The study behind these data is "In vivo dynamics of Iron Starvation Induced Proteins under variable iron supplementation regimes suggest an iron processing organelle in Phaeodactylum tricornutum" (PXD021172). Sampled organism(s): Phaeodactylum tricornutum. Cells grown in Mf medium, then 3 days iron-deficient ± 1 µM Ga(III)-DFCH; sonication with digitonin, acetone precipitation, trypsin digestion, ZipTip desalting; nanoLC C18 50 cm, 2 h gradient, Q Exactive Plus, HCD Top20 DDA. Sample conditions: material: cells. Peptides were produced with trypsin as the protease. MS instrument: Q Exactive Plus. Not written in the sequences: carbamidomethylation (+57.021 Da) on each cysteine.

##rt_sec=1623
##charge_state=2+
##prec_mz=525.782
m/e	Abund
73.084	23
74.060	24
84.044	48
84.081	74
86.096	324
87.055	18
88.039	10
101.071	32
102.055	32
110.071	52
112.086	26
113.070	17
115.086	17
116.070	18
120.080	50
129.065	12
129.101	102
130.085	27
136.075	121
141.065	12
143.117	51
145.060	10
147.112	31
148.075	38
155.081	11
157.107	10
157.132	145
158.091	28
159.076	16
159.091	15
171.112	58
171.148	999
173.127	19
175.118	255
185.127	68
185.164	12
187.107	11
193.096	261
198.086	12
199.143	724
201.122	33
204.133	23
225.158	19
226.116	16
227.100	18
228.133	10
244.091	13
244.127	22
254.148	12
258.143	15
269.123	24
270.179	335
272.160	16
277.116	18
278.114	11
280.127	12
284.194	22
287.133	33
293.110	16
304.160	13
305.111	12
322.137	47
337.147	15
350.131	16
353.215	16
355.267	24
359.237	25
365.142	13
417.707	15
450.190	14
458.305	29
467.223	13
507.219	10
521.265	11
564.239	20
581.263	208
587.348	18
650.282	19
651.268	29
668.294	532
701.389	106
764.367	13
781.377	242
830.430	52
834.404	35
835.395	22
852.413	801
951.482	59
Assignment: VVALSGGYER
Match confidence: 0.99
Elemental formula: C46H75N13O15; Monoisotopic mass: 1049.5506 Da; Protein match: fructose-bisphosphate aldolase (Fba4, B7FRC1); Position in protein: 238-247; Measured neutral mass: 1049.549 Da; Residues whose order the peaks leave open: none
Interpreted peaks: imm. E-H2O at 84.044, imm. L/I at 86.096, imm. E at 102.055, imm. R-NH3 at 112.086, imm. Y at 136.075, internal VA-CO at 143.117, internal SG at 145.060, y1-H2O at 157.107, internal AL-CO at 157.132, y1-NH3 at 158.091, internal VA at 171.112, a2 at 171.148, internal LS-CO at 173.127, y1 at 175.118, internal AL at 185.127, b2 at 199.143, internal LS at 201.122, internal ALS-H2O at 254.148, internal LSG at 258.143, b3 at 270.179, internal ALS at 272.160, internal GGY at 278.114, internal VAL at 284.194, y2-NH3 at 287.133, internal YE at 293.110, y2 at 304.160, internal GYE at 350.131, internal SGGY at 365.142, y8-H2O^2 at 417.707, y3-NH3 at 450.190, y3 at 467.223, y4-NH3 at 507.219, y5-NH3 at 564.239, y5 at 581.263, y6-H2O at 650.282, y6-NH3 at 651.268, y6 at 668.294, y7 at 781.377, y8-H2O at 834.404, y8-NH3 at 835.395, y8 at 852.413, y9 at 951.482